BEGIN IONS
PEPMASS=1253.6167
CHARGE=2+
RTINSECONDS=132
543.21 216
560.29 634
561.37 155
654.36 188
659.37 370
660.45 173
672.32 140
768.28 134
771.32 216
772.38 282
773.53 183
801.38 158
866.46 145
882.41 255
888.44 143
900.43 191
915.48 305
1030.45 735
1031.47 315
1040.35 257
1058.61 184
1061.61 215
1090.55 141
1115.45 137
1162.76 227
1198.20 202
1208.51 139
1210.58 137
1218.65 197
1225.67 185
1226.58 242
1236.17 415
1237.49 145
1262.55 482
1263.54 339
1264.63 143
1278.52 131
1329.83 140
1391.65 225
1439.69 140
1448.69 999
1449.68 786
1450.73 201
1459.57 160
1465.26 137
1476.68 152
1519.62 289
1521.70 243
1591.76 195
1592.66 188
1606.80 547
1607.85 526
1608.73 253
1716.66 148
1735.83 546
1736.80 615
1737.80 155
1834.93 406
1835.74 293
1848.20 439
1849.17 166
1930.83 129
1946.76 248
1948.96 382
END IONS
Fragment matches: 543.21: y5-NH3; 560.29: y5; 561.37: y5 13C; 654.36: b7-H2O; 659.37: y6; 660.45: y6 13C; 672.32: b7; 771.32: b8; 772.38: y7; 773.53: y7 13C; 882.41: b9-H2O; 900.43: b9; 915.48: y8; 1030.45: y9; 1031.47: y9 13C; 1040.35: b11-H2O; 1058.61: b11; 1115.45: b12; 1226.58: b13-H2O; 1262.55: y11; 1263.54: y11 13C; 1391.65: y12; 1448.69: y13; 1449.68: y13 13C; 1476.68: b15; 1519.62: y14; 1591.76: b16; 1592.66: b16 13C; 1606.80: y15; 1607.85: y15 13C; 1716.66: b17-H2O; 1735.83: y16; 1736.80: y16 13C; 1834.93: y17; 1835.74: y17 13C; 1930.83: y18-NH3; 1946.76: b19
Peptide candidates:
1. VDVGSTLVESAGETMDE[Methyl]IVNAVTR (0.90)
Modified residues: methylation on E17
Molecular formula: C104H176N28O41S
Theoretical neutral mass: 2505.2268 Da
Intensity explained: 70%
Backbone bonds with an ion: 12 of 23
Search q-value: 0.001
Measured neutral mass: 2505.219 Da
Order not shown by the fragments: V1-L7, T14-M15, N20-R24

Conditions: The protein sample was treated with trypsin for digestion. For these measurements the instrument was LTQ Orbitrap Velos. The fragment scans are low resolution (about ±0.5 m/z).